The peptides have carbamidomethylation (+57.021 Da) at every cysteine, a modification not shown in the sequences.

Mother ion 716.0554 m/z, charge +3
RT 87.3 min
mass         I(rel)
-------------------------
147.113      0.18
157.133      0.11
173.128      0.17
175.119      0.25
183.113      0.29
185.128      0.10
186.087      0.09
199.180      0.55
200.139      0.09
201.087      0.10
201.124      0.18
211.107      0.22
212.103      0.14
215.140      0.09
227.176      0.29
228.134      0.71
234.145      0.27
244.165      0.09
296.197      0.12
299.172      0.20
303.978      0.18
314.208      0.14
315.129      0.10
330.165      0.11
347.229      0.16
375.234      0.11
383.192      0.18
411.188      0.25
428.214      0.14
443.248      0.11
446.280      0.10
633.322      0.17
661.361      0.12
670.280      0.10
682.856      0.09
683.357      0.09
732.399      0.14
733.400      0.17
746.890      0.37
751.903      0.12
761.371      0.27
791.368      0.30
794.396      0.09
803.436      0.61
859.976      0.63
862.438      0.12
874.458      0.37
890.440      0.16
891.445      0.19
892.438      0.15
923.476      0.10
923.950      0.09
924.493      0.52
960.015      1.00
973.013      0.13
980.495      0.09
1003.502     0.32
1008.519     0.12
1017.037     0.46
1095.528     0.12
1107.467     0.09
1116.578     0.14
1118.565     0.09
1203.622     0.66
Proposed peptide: LNAELIQYREDLNQVLSK - very strong
Calculated mass: 2145.1430 Da; Mass error: +0.6 ppm; Bond coverage: 10 of 17; Source protein: Golgin B1 (GOLGB1, A0AAA9SMB5); Taxon: Bos taurus; Observed mass: 2145.144 Da
Assignments: 960.015 [y_16++], 228.134 [b_2], 859.976 [y_14++], 803.436 [y_13++], 924.493 [y_15++], 1017.037 [y_17++], 746.890 [y_12++], 183.113 [int LS-H2O], 234.145 [y_2], 411.188 [b_4-NH3], 211.107 [b_2-NH3], 299.172 [b_3], 147.113 [y_1], 201.124 [int LS], 173.128 [int LS-CO], 347.229 [y_3], 428.214 [b_4], 1008.519 [y_17-NH3++], 315.129 [int NAE], 201.087 [int AE], 200.139 [a_2], 683.357 [y_11++ 13C], 682.856 [y_11++], 215.140 [y_4-NH3++], 186.087 [int NA]
Another precursor seems to contribute: LLSLELQEELSR, charge 2, m/z 715.40; its peaks: 175.119 [y_1], 227.176 [b_2], 314.208 [b_3], 375.234 [y_3], 633.322 [y_5], 874.458 [y_7], 1003.502 [y_8], 1203.622 [y_10]

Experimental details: The material is from Bos taurus. Experimental condition: material: testes parenchyma. Digestion protease: trypsin. Instrument: Q Exactive (fragmentation by HCD).